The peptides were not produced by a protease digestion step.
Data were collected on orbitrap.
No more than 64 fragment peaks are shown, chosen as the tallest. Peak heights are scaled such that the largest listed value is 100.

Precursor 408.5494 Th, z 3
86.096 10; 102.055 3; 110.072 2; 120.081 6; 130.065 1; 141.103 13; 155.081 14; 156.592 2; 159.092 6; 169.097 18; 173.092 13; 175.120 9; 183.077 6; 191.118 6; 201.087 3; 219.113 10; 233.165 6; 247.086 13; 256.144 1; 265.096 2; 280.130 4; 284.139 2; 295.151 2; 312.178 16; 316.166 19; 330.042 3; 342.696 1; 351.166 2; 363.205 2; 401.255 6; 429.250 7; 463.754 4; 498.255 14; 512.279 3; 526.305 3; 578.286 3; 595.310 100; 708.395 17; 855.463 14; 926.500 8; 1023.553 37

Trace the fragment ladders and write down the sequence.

The uncharged mass of the precursor at m/z 408.5494 (3+) is 1222.626 Da.

Start at 19.018 (water plus a proton) and follow the y series from the C-terminus:
y1 175.120: +156.102 = R
y2 312.178: +137.058 = H
y3 498.255: +186.077 = W
y4 595.310: +97.055 = P
y5 708.395: +113.085 = L/I
y6 855.463: +147.068 = F
y7 926.500: +71.037 = A
y8 1023.553: +97.053 = P
Intact peptide (MH+) less the final y ion: 200.08 = a gap consistent with A + E, or C + P

What the steps support is {200.08}PAFLPWHR; they leave the rest open. Leu and Ile weigh the same, so both are written L.

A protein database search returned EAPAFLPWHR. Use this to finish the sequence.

200.08 Da is EA, whose residues add up to 200.080.
Total: 1222.625 Da calculated, 1222.626 Da from the precursor.

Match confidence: 99%
Peak identities: 86.096 -> imm. L/I; 102.055 -> a1; 110.072 -> imm. H; 120.081 -> imm. F; 141.103 -> int AP-CO; 156.592 -> y2++; 159.092 -> imm. W; 169.097 -> int AP; 173.092 -> a2; 175.120 -> y1; 183.077 -> b2-H2O; 191.118 -> int AF-CO; 201.087 -> b2; 219.113 -> int AF; 256.144 -> int PW-CO; 280.130 -> b3-H2O; 284.139 -> int PW; 295.151 -> y2-NH3; 312.178 -> y2; 316.166 -> int PAF; 351.166 -> b4-H2O; 429.250 -> int PAFL; 463.754 -> y7++; 498.255 -> y3; 512.279 -> y8++; 526.305 -> int PAFLP; 578.286 -> y4-NH3; 595.310 -> y4; 708.395 -> y5; 855.463 -> y6; 926.500 -> y7; 1023.553 -> y8